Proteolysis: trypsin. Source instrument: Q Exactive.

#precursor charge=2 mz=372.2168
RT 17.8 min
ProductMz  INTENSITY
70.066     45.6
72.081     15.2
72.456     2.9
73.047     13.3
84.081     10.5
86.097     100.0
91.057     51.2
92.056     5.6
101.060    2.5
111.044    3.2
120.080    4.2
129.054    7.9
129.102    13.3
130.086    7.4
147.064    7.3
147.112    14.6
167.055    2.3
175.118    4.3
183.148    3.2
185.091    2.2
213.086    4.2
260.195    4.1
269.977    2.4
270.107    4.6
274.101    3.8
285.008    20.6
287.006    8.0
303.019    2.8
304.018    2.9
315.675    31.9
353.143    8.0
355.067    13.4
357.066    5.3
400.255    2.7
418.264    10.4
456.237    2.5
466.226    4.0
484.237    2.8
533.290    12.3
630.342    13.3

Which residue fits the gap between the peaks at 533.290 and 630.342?
The gap equals 97.052 and corresponds to proline (P), which has a residue mass of 97.053.

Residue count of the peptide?
It has 7 residues.

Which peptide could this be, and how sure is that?
LPDGTIK (99%)

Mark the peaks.
70.066 is imm(P) | 84.081 is imm(K-NH3) | 86.097 is imm(L/I) | 129.102 is y1-H2O | 130.086 is y1-NH3 | 147.112 is y1 | 183.148 is a2 | 185.091 is int PD-CO | 213.086 is int PD | 260.195 is y2 | 270.107 is int PDG | 274.101 is int DGT | 315.675 is y6^2 | 400.255 is y4-H2O | 418.264 is y4 | 466.226 is b5-H2O | 484.237 is b5 | 533.290 is y5 | 630.342 is y6

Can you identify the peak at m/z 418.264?
The peak at m/z 418.264 is y4: the last 4 residues (GTIK), charge 1+.